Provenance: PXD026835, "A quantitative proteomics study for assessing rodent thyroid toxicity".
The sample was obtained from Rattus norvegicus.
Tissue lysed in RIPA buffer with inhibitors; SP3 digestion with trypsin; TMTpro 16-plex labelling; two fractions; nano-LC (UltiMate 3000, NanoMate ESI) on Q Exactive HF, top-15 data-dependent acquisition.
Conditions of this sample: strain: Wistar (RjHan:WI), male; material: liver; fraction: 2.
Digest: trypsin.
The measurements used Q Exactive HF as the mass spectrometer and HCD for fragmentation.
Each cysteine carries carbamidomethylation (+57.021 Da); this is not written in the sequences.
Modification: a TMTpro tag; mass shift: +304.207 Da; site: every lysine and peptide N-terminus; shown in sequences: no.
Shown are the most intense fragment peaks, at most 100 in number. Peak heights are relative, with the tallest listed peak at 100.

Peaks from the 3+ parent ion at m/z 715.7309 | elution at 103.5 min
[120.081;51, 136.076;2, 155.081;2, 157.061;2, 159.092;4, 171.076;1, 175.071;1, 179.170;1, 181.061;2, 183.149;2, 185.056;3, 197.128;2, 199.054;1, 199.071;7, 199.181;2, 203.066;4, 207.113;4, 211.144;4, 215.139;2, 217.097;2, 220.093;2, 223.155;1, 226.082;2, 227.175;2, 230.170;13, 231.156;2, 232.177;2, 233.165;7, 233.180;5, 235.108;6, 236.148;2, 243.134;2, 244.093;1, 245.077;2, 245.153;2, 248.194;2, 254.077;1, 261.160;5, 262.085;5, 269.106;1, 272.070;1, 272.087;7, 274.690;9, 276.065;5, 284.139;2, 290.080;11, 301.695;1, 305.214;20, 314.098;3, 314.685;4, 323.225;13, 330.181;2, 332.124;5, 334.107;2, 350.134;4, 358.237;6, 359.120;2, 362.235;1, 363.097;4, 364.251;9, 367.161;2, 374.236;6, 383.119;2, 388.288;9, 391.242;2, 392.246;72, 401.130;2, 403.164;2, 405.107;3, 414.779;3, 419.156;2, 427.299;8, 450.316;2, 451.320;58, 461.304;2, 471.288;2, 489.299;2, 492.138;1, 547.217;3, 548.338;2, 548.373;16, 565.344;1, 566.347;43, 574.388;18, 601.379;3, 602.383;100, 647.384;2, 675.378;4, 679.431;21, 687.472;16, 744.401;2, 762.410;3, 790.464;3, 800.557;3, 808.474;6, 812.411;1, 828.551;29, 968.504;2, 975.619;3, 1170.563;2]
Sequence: SPLIIFSDCELDK
Reliability: 99%
PTMs: only the fixed ones; Monoisotopic mass: 2144.1684 Da; Precursor mass error: +1.1 ppm; Backbone bonds with an ion: 10 of 12; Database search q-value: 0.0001; Protein: 10-formyltetrahydrofolate dehydrogenase (Aldh1l2, A0A8I5ZRH3); Species: Rattus norvegicus; Observed mass: 2144.171 Da
Assignments:
  602.383 b3
  392.246 b1
  451.320 y1
  120.081 immonium F
  566.347 y2
  828.551 b5
  679.431 y3
  305.214 tag ion
  574.388 a3
  290.080 internal-CE
  364.251 a1
  233.165 internal-IF-CO
  235.108 internal-FS
  808.474 y4
  276.065 internal-DC
  332.124 internal-FSD-H2O
  262.085 internal-CE-CO
  261.160 internal-IF
  363.097 internal-SDC
  207.113 internal-FS-CO
  211.144 internal-PL
  350.134 internal-FSD
  203.066 internal-SD
  405.107 internal-DCE
  975.619 b6
  800.557 a5
  185.056 internal-SD-H2O
  790.464 y4-H2O
  199.181 internal-LI-CO
  968.504 y5
  215.139 internal-EL-CO
  403.164 internal-CEL
  489.299 b2
  461.304 a2
  217.097 internal-FS-H2O
  548.338 y2-H2O
  243.134 internal-EL
  183.149 internal-PL-CO
  471.288 b2-H2O
  227.175 internal-LI
  1170.563 y7
  272.070 internal-CE-H2O
  492.138 internal-SDCE
  175.071 internal-SD-CO